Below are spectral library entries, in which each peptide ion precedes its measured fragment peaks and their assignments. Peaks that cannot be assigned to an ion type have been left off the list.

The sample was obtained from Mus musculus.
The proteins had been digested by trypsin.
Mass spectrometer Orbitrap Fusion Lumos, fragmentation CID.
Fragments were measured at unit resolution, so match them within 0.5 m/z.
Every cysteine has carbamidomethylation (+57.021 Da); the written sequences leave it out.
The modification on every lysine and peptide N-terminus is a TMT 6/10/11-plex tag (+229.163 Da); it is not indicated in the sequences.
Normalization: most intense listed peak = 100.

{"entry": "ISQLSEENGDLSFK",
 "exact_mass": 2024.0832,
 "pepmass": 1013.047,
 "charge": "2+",
 "ions": [[343.26, 10, "b1"], [376.34, 16, "y1"], [430.29, 8, "b2"], [523.37, 15, "y2"], [540.40, 6, "b3-H2O"], [558.40, 26, "b3"], [610.38, 22, "y3"], [643.47, 7, "a4"], [671.50, 25, "b4"], [723.53, 89, "y4"], [724.49, 9, "y4 isotope"], [758.53, 14, "b5"], [838.50, 7, "y5"], [859.56, 5, "a6"], [869.54, 6, "b6-H2O"], [887.54, 29, "b6"], [895.58, 19, "y6"], [988.59, 8, "a7"], [1004.23, 16, "precursor-H2O++"], [1120.68, 8, "y8-H2O"], [1130.66, 15, "b8"], [1138.67, 28, "y8"], [1267.73, 16, "y9"], [1284.63, 7, "b10-H2O"], [1285.73, 11, "b10-NH3"], [1302.71, 100, "b10"], [1303.72, 20, "b10 isotope"], [1336.76, 5, "y10-H2O"], [1354.75, 51, "y10"], [1355.70, 9, "y10 isotope"], [1415.77, 19, "b11"], [1467.83, 25, "y11"], [1502.84, 14, "b12"], [1578.79, 6, "y12-NH3"], [1595.84, 6, "y12"], [1631.82, 6, "b13-H2O"], [1649.92, 10, "b13"], [1682.88, 44, "y13"], [1683.89, 8, "y13 isotope"]]}
Assignment confidence: secure

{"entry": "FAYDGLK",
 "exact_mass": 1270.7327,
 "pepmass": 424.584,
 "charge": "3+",
 "ions": [[363.77, 58, "b4++"], [376.25, 100, "y1"], [392.13, 15, "b5++"], [412.91, 11, "y5++"], [418.71, 68, "precursor-H2O+++"], [489.30, 25, "y2"], [490.27, 7, "y2 isotope"], [546.35, 28, "y3"], [547.33, 6, "y3 isotope"], [611.27, 7, "b3"], [661.34, 9, "y4"]]}
Assignment confidence: probable
Also possible: FSFDLGK [outside chance]

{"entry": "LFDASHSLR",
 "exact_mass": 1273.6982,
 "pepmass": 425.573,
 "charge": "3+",
 "ions": [[175.18, 7, "y1"], [256.72, 62, "y4++"], [288.18, 8, "y2"], [300.34, 22, "y5++"], [335.78, 89, "y6++"], [375.28, 71, "y3"], [382.38, 5, "b5++"], [393.13, 11, "y7++"], [419.60, 100, "precursor-H2O+++"], [441.87, 13, "b6-H2O++"], [450.86, 14, "b6++"], [485.45, 10, "b7-H2O++"], [490.34, 11, "b2"], [494.33, 14, "b7++ or y4-H2O"], [512.29, 37, "y4"], [513.29, 10, "y4 isotope"], [581.28, 7, "y5-H2O"], [599.26, 13, "y5"], [600.26, 6, "y5 isotope"], [605.36, 100, "b3"], [606.34, 22, "b3 isotope"], [676.39, 31, "b4"], [677.37, 9, "b4 isotope"], [745.39, 9, "b5-H2O"], [763.40, 25, "b5"], [764.36, 7, "b5 isotope"]]}
Assignment confidence: secure